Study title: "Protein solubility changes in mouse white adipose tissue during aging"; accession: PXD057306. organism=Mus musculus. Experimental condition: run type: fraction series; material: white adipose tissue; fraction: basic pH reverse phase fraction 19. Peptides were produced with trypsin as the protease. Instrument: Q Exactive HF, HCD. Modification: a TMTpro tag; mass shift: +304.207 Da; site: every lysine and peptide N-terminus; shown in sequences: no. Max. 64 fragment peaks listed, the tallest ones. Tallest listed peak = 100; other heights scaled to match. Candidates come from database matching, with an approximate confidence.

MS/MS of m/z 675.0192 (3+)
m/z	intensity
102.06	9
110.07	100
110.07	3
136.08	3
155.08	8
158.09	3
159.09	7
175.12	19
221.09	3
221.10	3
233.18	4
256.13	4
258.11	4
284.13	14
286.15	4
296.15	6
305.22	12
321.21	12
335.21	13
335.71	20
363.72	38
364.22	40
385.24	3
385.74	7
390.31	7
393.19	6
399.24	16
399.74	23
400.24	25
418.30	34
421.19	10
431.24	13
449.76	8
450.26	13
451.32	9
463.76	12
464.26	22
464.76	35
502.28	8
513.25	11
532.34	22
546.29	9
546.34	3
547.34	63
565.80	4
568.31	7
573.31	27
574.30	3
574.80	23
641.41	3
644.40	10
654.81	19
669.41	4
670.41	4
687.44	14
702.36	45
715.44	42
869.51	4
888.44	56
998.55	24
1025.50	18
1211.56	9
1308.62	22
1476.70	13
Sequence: LEPAPGEHWEAAGAQR
P(correct): 0.99
Mods: only the fixed ones
Formula: C83[13C]7H136N24[15N]2O27
Theoretical neutral mass: 2022.0244 Da
Explained intensity: 61%
Bond coverage: 13 of 15
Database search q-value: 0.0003
Source protein: Dynein light chain Tctex-type 4 (Dynlt4, Q8CDY7)
Taxon: Mus musculus
Observed mass: 2022.036 Da
Fragment assignments:
102.06	9	immonium E
110.07	100	immonium H
110.07	3	?
136.08	3	?
155.08	8	int(PG)
158.09	3	y1-17
159.09	7	immonium W
175.12	19	y1
221.09	3	?
221.10	3	?
233.18	4	?
256.13	4	?
258.11	4	?
284.13	14	int(PGE)
286.15	4	y2-17
296.15	6	?
305.22	12	whole tag
321.21	12	?
335.21	13	?
335.71	20	?
363.72	38	?
364.22	40	?
385.24	3	?
385.74	7	?
390.31	7	a1
393.19	6	?
399.24	16	?
399.74	23	?
400.24	25	?
418.30	34	b1
421.19	10	int(PGEH)
431.24	13	y4
449.76	8	?
450.26	13	?
451.32	9	?
463.76	12	?
464.26	22	?
464.76	35	?
502.28	8	y5
513.25	11	y9^2
532.34	22	?
546.29	9	?
546.34	3	?
547.34	63	b2
565.80	4	?
568.31	7	b8^2
573.31	27	y6
574.30	3	?
574.80	23	?
641.41	3	?
644.40	10	b3
654.81	19	y12^2
669.41	4	?
670.41	4	?
687.44	14	a4
702.36	45	y7
715.44	42	b4
869.51	4	b6
888.44	56	y8
998.55	24	b7
1025.50	18	y9
1211.56	9	y11
1308.62	22	y12
1476.70	13	y14